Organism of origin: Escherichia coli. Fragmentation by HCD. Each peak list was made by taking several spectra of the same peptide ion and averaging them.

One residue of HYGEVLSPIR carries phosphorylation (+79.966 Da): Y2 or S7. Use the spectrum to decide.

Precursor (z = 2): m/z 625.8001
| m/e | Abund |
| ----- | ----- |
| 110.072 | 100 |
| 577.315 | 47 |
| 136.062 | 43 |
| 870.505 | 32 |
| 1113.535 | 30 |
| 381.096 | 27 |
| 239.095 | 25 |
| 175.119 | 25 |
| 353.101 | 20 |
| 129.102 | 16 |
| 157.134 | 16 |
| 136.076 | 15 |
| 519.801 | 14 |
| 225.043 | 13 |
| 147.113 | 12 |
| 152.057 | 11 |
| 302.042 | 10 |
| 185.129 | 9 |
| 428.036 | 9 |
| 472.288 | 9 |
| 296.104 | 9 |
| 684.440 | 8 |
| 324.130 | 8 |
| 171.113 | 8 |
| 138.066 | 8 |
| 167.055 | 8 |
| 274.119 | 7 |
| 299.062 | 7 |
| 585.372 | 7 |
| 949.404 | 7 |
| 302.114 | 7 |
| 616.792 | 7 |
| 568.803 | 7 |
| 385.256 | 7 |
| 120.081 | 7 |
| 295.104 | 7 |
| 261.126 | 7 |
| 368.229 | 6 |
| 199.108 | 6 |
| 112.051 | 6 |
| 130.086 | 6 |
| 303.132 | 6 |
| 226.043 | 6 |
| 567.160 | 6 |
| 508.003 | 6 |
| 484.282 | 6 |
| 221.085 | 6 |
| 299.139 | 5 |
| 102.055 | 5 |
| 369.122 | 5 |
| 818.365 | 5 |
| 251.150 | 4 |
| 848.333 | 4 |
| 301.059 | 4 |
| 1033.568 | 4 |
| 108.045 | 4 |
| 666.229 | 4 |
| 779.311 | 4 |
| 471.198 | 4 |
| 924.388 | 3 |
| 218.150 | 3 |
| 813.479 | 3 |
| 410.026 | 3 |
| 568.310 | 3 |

It is Y2, and not S7, that fits b2 at 381.096, y4 at 472.288 and y8 at 870.505. Localized to Y2: HY[Phospho]GEVLSPIR.

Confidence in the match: 99%
Interpreted peaks:
mz,ion
102.055,imm(E)
110.072,imm(H)
136.076,imm(Y)
175.119,y1
301.059,int Y[Phospho]G
353.101,a2
368.229,y3-NH3
381.096,b2
385.256,y3
472.288,y4
567.160,b4
585.372,y5
616.792,p-H2O 2+
666.229,b5
684.440,y6
779.311,b6
813.479,y7
848.333,b7-H2O
870.505,y8
1113.535,y9